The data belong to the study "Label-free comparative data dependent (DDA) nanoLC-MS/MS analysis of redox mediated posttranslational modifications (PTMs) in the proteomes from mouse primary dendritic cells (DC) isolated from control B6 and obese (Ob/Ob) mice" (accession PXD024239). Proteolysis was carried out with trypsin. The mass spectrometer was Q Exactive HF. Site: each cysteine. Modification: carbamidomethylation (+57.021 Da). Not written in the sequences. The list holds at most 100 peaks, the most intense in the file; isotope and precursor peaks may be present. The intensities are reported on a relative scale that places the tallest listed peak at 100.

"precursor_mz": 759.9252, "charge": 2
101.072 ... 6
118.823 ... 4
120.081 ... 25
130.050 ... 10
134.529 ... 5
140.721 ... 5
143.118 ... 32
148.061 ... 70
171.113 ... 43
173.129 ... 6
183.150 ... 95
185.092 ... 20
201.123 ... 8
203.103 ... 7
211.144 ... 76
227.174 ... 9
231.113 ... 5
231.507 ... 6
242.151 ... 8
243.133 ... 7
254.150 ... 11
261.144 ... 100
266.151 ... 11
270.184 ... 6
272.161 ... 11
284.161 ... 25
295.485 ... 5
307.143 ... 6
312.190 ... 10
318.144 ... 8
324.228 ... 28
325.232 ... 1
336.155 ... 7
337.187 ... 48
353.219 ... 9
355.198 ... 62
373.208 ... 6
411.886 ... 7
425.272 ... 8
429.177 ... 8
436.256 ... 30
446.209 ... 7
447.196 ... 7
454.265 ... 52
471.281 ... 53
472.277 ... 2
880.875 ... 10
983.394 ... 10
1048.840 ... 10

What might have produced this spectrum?
AVTTVIQSFTPILE (prob. 99%)

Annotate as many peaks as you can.
immonium Q	101.072
immonium F	120.081
y1-H2O	130.050
a2	143.118
y1	148.061
b2	171.113
int(VT-CO)	173.129
int(PI-CO)	183.150
int(TT-H2O)	185.092
int(VT)	201.123
int(TT)	203.103
int(PI)	211.144
int(IL)	227.174
int(IQ)	242.151
y2-H2O	243.133
b3-H2O	254.150
y2	261.144
b3	272.161
int(TPI)	312.190
int(SFT-H2O)	318.144
int(PIL)	324.228
int(PIL) 13C	325.232
int(SFT)	336.155
b4-H2O	355.198
b4	373.208
b5-H2O	454.265
y4	471.281
b5	472.277

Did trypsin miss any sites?
Zero.